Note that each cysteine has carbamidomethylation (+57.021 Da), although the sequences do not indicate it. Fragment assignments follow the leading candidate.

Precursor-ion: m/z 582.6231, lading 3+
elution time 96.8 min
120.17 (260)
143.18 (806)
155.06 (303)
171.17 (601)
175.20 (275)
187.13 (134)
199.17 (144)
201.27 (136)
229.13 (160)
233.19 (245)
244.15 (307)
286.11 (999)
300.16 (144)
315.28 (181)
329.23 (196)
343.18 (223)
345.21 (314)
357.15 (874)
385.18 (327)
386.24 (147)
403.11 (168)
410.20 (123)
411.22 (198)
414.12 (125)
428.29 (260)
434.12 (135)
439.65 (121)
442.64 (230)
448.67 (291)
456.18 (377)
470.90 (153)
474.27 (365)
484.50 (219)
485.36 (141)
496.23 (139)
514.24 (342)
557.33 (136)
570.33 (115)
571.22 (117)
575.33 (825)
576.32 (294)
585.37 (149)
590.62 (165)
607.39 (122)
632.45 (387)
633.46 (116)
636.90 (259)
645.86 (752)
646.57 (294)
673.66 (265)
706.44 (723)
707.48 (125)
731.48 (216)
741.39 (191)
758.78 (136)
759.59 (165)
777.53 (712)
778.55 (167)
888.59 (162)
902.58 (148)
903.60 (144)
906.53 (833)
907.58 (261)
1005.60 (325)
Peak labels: 175.20 = y1 +R, 345.21 = y3 +AV, 474.27 = y4 +E, 575.33 = y5 +T, 706.44 = y6 +M, 777.53 = y7 +A, 906.53 = y8 +E, 1005.60 = y9 +V, 645.86 = y12^2 +PGM, 171.17 = b2 +GL, 286.11 = b3 +D, 357.15 = b4 +A, 456.18 = b5 +V, 741.39 = b8 +PGM, 557.33 = y5-H2O, 143.18 = a2, 329.23 = a4, 428.29 = a5, 636.90 = b13^2 or y12-H2O^2, 576.32 = y5 M+1, 707.48 = y6 M+1, 778.55 = y7 M+1, 907.58 = y8 M+1
Interpretation: GLDAVPGMVEAMTEAVR
Probability correct: 0.99
Modifications: none; Molecular formula: C73H124N20O25S2; Monoisotopic mass: 1744.8488 Da; Cleavages seen: 12 of 16; Protein: Imidazole glycerol phosphate synthase subunit HisH (hisH, A0A2N9ARJ9); Organism: Methylorubrum extorquens; Stretches of unproven order: G1-L2, P6-M8, A15-V16

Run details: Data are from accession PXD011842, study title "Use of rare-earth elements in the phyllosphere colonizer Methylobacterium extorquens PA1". The material is from Methylorubrum extorquens PA1. Conditions of this sample: strain: PA1; material: bacterial cells. Peptides were generated by digestion with trypsin. The instrument was Orbitrap Fusion, and the fragmentation method was HCD. Expect fragment mass errors of up to 0.5 m/z.